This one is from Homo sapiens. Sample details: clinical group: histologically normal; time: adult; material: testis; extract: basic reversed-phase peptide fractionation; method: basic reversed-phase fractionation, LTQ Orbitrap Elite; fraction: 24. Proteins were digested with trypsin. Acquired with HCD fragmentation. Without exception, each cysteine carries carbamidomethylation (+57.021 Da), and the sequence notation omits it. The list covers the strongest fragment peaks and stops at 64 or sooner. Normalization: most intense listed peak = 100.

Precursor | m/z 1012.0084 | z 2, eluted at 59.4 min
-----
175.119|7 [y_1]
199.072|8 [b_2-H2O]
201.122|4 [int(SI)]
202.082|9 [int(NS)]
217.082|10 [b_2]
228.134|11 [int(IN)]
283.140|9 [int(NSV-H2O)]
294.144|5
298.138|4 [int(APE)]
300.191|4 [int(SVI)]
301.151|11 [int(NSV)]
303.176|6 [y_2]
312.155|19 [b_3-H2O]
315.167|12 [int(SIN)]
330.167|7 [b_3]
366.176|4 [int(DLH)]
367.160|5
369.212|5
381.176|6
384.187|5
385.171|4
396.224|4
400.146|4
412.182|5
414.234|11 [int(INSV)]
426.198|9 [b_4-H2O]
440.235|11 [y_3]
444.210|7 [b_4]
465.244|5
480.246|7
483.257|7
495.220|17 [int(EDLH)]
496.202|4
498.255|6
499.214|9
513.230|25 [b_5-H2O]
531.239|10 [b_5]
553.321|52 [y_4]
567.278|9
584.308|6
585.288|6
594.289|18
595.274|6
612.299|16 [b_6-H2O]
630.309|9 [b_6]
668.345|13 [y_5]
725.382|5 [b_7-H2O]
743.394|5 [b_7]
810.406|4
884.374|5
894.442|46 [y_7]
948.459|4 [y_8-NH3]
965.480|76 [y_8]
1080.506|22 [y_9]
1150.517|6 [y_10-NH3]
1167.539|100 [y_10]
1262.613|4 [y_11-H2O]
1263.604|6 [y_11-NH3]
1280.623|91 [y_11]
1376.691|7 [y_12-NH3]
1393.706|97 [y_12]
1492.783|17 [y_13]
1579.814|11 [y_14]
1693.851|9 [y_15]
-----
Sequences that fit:
* ESINSVIISDAPEDLHQR, probability 0.99
PTMs: none | Elemental formula: C85H139N25O32 | Calculated monoisotopic mass: 2022.0018 Da | Mass error: +0.2 ppm | Intensity explained: 86% | Bond coverage: 15 of 17 | Protein match: ATP-dependent RNA helicase TDRD9 (TDRD9, Q8NDG6) | Residues: 1177-1194 | Neutral mass: 2022.002 Da | Residues whose order the peaks leave open: E1-S2, P12-E13